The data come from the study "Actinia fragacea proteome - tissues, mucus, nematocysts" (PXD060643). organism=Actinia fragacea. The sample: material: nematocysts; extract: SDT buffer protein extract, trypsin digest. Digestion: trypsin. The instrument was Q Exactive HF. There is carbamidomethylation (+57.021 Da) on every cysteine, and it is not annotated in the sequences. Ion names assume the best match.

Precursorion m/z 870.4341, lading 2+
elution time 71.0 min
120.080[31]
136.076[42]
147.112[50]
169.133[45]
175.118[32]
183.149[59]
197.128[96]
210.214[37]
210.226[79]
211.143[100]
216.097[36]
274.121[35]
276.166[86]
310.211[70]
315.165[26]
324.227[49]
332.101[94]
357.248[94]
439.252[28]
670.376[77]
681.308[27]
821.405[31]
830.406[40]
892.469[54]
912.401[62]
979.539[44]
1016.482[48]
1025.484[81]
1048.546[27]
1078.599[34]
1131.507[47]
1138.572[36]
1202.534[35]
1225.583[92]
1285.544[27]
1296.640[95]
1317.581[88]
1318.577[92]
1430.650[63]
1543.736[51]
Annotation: 197.128 is b2, 357.248 is y3, 1318.577 is y11 13C, 1317.581 is y11, 670.376 is y6, 310.211 is b3, 1430.650 is y12, 1543.736 is y13, 147.112 is y1, 324.227 is int(PLI), 1016.482 is y8, 1131.507 is y9, 169.133 is a2, 830.406 is y7, 439.252 is int(PLID)
Matches:
#1 VPLIDADWCPTDPLK, probability 99%
Matched intensity: 42%
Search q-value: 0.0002
Protein match: Nucleoporin Nup37 (LOC116293673, A0A6P8HWN9)
Position in protein: 211-225
Neutral mass: 1738.854 Da